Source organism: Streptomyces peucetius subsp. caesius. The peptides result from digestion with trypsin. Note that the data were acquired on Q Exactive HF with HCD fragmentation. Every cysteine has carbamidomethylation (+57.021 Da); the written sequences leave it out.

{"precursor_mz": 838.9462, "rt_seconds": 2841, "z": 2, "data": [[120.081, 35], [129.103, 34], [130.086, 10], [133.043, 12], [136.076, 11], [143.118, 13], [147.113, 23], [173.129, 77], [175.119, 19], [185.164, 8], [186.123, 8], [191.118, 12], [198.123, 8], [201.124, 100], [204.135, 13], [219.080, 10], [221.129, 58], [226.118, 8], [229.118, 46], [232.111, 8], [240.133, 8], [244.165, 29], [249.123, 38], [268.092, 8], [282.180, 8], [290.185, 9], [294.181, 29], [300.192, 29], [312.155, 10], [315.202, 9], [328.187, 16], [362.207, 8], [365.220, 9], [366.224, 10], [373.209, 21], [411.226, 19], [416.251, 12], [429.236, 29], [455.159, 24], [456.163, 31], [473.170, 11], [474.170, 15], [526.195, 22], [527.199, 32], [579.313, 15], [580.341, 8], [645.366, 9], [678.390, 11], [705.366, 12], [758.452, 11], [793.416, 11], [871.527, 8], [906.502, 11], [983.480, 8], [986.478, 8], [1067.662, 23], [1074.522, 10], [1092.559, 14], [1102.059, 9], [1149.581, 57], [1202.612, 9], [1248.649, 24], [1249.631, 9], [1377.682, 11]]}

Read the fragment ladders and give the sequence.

A precursor at m/z 838.9462 with charge 2+ means a neutral mass of 1675.878 Da.

Take water plus a proton (19.018) as the start and read the y series from the C-terminus:
y1 147.113: +128.095 = K
y2 244.165: +97.052 = P
y3 315.202: +71.037 = A
y4 416.251: +101.049 = T
y5 579.313: +163.062 = Y
y6 678.390: +99.077 = V
y7 793.416: +115.026 = D
y8 906.502: +113.086 = L/I
y10 1092.559: +186.057 = perhaps A + D, or E + G (order unknown)
y11 1149.581: +57.022 = G
y12 1248.649: +99.068 = V
y13 1377.682: +129.033 = E
From the final y ion to the full peptide (MH+): 299.20 = residues left unassigned

b series read N-terminus first; origin at a proton (1.007):
b2 201.124: +200.117 = perhaps L/I + S, or T + V (order unknown)
b3 300.192: +99.068 = V
b4 429.236: +129.044 = E

Putting the steps together: <gap 200.117>VEVG<gap 186.057>LDVYTAPK. This is not a full sequence. Each L may be isoleucine.

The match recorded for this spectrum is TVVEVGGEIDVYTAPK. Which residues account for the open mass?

- TV: calculated 200.116, observed 200.117
- GE: calculated 186.064, observed 186.057
Total: 1675.867 Da calculated, 1675.878 Da from the precursor.

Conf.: 0.99
Fragment ions:
129.103	y1-H2O+
130.086	y1-NH3+
136.076	Y immonium
147.113	y1+
173.129	a2+
201.124	b2+
229.118	int. VE
244.165	y2+
282.180	b3-H2O+
300.192	b3+
315.202	y3+
328.187	int. VVE
411.226	b4-H2O+
416.251	y4+
429.236	b4+
579.313	y5+
678.390	y6+
793.416	y7+
906.502	y8+
1092.559	y10+
1149.581	y11+
1248.649	y12+
1377.682	y13+